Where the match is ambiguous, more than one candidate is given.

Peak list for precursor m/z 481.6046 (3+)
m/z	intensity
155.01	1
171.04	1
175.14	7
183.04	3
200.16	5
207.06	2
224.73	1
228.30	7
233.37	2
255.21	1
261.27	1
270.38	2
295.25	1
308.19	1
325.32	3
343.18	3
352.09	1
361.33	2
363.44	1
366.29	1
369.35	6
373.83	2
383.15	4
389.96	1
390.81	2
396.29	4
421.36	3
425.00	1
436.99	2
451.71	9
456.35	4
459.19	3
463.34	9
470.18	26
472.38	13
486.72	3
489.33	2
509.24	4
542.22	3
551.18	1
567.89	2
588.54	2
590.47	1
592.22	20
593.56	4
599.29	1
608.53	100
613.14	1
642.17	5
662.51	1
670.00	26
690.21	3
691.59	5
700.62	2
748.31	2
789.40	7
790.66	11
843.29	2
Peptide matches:
1) NLDQAAIEALTKR | 99%
Formula: C61H107N19O21 | Precursor mass error: +2.1 ppm | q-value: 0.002 | Order not fixed by the main ion series: N1-L2, A6-K12
Fragment ions: y1+ at 175.14, a2+ at 200.16, b2+ at 228.30, b3+ at 343.18, y8++ at 451.71, y9++ at 486.72, b5+ at 542.22, y11++ at 608.53

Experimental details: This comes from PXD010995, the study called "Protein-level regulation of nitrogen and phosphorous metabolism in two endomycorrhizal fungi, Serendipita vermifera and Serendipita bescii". The biological material was derived from Serendipita vermifera MAFF 305830. The sample: method: 2D LC-MS/MS, LTQ Orbitrap. The digesting enzyme was trypsin. MS2 resolution: low (0.5 m/z tolerance).